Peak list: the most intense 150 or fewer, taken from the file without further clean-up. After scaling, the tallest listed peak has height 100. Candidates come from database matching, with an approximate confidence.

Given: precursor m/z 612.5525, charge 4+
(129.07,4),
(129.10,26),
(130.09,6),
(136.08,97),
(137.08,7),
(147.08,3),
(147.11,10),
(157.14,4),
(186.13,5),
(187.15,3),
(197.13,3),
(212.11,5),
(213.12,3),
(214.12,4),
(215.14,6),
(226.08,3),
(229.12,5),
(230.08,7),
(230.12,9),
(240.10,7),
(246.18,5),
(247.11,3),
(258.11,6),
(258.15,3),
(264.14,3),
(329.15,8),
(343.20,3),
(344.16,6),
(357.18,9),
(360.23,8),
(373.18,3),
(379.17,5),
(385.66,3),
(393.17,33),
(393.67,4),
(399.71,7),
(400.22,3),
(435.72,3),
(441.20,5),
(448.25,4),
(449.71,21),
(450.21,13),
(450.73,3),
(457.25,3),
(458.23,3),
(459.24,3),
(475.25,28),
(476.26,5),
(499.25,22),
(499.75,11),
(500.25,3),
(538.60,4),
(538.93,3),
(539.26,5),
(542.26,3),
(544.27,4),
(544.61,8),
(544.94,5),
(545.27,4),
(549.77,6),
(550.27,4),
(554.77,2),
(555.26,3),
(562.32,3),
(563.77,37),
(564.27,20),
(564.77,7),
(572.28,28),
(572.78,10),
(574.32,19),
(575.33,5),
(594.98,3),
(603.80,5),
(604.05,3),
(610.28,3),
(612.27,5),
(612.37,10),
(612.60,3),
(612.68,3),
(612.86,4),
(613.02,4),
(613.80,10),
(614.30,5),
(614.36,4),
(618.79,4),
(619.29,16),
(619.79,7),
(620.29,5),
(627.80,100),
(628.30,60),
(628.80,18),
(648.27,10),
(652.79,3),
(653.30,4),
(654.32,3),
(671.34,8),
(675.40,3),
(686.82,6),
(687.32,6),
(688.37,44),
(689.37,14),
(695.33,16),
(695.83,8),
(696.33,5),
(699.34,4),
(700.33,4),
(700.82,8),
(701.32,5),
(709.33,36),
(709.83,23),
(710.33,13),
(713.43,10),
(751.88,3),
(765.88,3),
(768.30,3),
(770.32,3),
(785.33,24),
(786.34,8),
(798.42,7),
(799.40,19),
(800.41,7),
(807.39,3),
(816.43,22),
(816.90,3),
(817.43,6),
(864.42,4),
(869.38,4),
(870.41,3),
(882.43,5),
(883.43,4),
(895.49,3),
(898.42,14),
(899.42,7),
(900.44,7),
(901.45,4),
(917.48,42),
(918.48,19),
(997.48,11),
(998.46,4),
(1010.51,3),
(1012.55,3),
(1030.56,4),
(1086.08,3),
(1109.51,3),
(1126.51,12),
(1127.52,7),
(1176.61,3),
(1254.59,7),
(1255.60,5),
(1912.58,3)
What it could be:
#1 KEDGSMHIVEQYLTQNVDNVK, 99%
Modified residues: none | Elemental formula: C104H167N29O37S | Precursor error: +0.4 ppm | Share of listed intensity explained: 79% | Measured neutral mass: 2446.181 Da | Order taken from the database: K1-E2, G4-M6
Fragment annotation: 147.11 = y1+, 246.18 = y2+, 360.23 = y3+, 475.25 = y4+, 574.32 = y5+, 688.37 = y6+, 816.43 = y7+, 917.48 = y8+, 459.24 = y8++, 1030.56 = y9+, 258.15 = b2+, 373.18 = b3+, 648.27 = b6+, 785.33 = b7+, 393.17 = b7++, 898.42 = b8+, 449.71 = b8++, 997.48 = b9+, 499.25 = b9++, 563.77 = b10++, 1254.59 = b11+, 627.80 = b11++, 709.33 = b12++, 765.88 = b13++, 544.61 = b14+++, 129.10 = y1-H2O+, 130.09 = y1-NH3+, 343.20 = y3-NH3+, 457.25 = y4-H2O+, 458.23 = y4-NH3+, 671.34 = y6-NH3+, 798.42 = y7-H2O+, 799.40 = y7-NH3+, 399.71 = y7-H2O++, 900.44 = y8-NH3+, 450.73 = y8-NH3++, 1012.55 = y9-H2O+, 768.30 = b7-NH3+, 441.20 = b8-NH3++, 1109.51 = b10-NH3+, 554.77 = b10-H2O++, 618.79 = b11-H2O++, 619.29 = b11-NH3++, 700.33 = b12-H2O++, 700.82 = b12-NH3++, 807.39 = b14-H2O++, 186.13 = int NV-CO, 187.15 = int LT-CO, 197.13 = int LT-H2O, 212.11 = int TQ-H2O, 214.12 = int NV, 215.14 = int LT, 229.12 = int VE, 230.08 = int DN, 230.12 = int TQ, 240.10 = int EQ-H2O, 258.11 = int EQ, 329.15 = int NVD, 344.16 = int TQN, 357.18 = int VEQ, 136.08 = Y immonium, 137.08 = Y immonium iso1, 393.67 = b7++ iso1, 400.22 = y7-H2O++ iso1, 450.21 = b8++ iso1, 476.26 = y4+ iso1, 499.75 = b9++ iso1, 500.25 = b9++ iso2, 544.94 = b14+++ iso1, 545.27 = b14+++ iso2, 555.26 = b10-H2O++ iso1, 564.27 = b10++ iso1, 564.77 = b10++ iso2, 575.33 = y5+ iso1, 619.79 = b11-NH3++ iso1, 620.29 = b11-NH3++ iso2, 628.30 = b11++ iso1, 628.80 = b11++ iso2, 689.37 = y6+ iso1, 701.32 = b12-NH3++ iso1, 709.83 = b12++ iso1, 710.33 = b12++ iso2, 786.34 = b7+ iso1, 800.41 = y7-NH3+ iso1, 817.43 = y7+ iso1, 899.42 = b8+ iso1, 901.45 = y8-NH3+ iso1, 918.48 = y8+ iso1, 1255.60 = b11+ iso1

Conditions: For digestion, trypsin was used. Mass spectrometer: Orbitrap Exploris 480. Fragmentation method: HCD.